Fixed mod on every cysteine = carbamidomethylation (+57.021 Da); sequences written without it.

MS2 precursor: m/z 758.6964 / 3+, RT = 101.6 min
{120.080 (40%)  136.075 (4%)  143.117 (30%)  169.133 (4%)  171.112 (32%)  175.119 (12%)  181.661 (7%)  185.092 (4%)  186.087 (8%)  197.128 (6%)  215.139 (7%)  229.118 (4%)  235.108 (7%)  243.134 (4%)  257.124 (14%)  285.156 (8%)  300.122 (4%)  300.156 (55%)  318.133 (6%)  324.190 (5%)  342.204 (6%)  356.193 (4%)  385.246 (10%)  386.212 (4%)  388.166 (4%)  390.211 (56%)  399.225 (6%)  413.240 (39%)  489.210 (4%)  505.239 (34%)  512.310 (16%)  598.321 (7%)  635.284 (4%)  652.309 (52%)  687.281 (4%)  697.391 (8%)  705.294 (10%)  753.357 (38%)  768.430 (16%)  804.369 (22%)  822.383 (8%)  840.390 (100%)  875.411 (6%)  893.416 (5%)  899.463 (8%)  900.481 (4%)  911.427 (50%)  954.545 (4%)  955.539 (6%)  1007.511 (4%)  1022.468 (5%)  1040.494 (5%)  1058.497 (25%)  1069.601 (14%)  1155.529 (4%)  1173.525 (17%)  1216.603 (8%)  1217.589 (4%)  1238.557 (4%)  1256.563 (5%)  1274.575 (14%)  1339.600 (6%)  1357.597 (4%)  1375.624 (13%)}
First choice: AVEIVGQAMTTDFASTFDGSAR
How sure: confident
Elemental formula: C97H152N26O35S | Explained intensity: 84% | Backbone bonds with an ion: 17 of 21 | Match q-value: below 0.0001 | Protein match: propanoyl-CoA C-acyltransferase (ltp1, O33332) | Organism: Mycobacterium tuberculosis | Observed mass: 2273.067 Da
Fragment annotation: {"840.390": "y8", "390.211": "y4", "300.156": "b3", "652.309": "y6", "911.427": "y9", "120.080": "F immonium", "413.240": "b4", "753.357": "y7", "505.239": "y5", "171.112": "b2", "143.117": "a2", "1058.497": "y10", "1173.525": "y11", "768.430": "b8", "512.310": "b5", "257.124": "int GQA", "1274.575": "y12", "1375.624": "y13", "175.119": "y1", "385.246": "a4", "186.087": "int GQ", "899.463": "b9", "822.383": "y8-H2O", "1216.603": "b12", "285.156": "int VGQ", "697.391": "b7", "215.139": "int EI-CO", "399.225": "int EIVG", "318.133": "int TTD", "342.204": "int VEI", "893.416": "y9-H2O", "1040.494": "y10-H2O", "1256.563": "y12-H2O", "229.118": "int VE", "388.166": "int GQAM", "356.193": "int VGQA", "635.284": "y6-NH3", "300.122": "int TTD-H2O", "243.134": "int EI", "1357.597": "y13-H2O"}

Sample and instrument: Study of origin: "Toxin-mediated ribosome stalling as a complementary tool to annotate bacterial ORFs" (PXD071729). Sample origin: Mycobacterium tuberculosis H37Rv. Protein cleavage by trypsin. The mass spectrometer was Orbitrap Eclipse.